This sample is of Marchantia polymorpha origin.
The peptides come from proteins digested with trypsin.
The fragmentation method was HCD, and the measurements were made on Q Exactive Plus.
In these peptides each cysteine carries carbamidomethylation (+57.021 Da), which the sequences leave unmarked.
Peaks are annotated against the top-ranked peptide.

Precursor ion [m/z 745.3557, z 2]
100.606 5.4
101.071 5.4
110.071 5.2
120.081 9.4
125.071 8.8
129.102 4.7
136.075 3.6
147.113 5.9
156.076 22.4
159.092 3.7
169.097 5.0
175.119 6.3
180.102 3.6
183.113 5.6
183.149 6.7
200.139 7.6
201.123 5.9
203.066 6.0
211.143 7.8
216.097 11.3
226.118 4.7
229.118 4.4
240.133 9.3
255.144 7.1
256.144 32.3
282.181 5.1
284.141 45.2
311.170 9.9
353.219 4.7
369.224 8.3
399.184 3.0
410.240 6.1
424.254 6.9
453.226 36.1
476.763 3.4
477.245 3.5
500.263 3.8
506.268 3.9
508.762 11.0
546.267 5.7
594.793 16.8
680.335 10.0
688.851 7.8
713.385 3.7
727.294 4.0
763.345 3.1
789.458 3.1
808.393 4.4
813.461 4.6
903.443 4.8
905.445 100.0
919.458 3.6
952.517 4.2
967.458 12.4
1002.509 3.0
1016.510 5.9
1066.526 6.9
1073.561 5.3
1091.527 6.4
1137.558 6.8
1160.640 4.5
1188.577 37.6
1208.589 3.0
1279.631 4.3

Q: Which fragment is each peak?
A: y(8) = 905.445 | internal PW = 284.141 | y(10) = 1188.577 | y(8)^2 = 453.226 | internal PW-CO = 256.144 | y(10)^2 = 594.793 | internal QS = 216.097 | y(6) = 680.335 | imm. F = 120.081 | y(9) = 1091.527 | y(1) = 175.119 | b(2) = 203.066 | y(9)^2 = 546.267 | imm. Q = 101.071 | internal PQ = 226.118 | y(7) = 808.393 | y(4) = 506.268 | imm. W = 159.092 | b(4) = 399.184

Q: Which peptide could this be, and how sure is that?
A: DSVPWPQSSPSFR
Confidence: 0.99
Probable co-eluting peptide: LPAAAVGDM[Oxidation]VMATVK, 2+, precursor 745.39. Ions: y(1) = 147.113 | b(2) = 211.143 | b(3) = 282.181 | b(4) = 353.219 | b(5) = 424.254 | y(9) = 967.458 | y(10) = 1066.526 | y(11) = 1137.558 | y(13) = 1279.631